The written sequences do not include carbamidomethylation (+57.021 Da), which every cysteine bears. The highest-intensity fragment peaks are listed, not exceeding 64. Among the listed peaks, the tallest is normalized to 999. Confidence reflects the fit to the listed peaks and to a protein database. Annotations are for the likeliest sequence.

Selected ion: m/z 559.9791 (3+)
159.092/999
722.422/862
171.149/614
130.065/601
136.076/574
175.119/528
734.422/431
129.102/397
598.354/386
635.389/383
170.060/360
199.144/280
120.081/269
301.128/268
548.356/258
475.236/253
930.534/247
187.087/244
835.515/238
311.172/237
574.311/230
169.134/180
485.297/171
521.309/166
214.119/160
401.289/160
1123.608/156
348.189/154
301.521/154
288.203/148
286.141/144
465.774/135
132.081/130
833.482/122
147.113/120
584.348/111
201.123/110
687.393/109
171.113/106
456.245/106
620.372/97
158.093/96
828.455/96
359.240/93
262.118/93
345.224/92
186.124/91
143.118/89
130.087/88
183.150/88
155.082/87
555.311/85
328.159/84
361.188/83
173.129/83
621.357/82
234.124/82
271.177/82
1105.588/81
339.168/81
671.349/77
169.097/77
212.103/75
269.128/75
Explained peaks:
imm F	120.081
y1-NH3	158.093
a2	171.149
y1	175.119
b2	199.144
internal-GVG	214.119
y2-NH3	271.177
y2	288.203
y3	401.289
b5	456.245
y4	548.356
b6	555.311
y5	635.389
y6	722.422
y7	835.515
y11	1123.608
Proposed peptides:
1. VVEAGVGSGSLSSFLLR (99%)
PTMs: none | Chemical formula: C74H124N20O24 | Backbone bonds with an ion: 10 of 16 | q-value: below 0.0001 | Organism: Streptomyces peucetius

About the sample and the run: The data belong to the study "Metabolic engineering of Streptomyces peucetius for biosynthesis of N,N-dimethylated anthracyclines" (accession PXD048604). The sample was obtained from Streptomyces peucetius subsp. caesius. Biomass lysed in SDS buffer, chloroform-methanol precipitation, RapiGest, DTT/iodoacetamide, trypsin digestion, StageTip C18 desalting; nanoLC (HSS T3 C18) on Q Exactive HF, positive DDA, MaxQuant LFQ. The enzyme used for digestion was trypsin. Spectra were acquired by HCD fragmentation; the instrument was Q Exactive HF.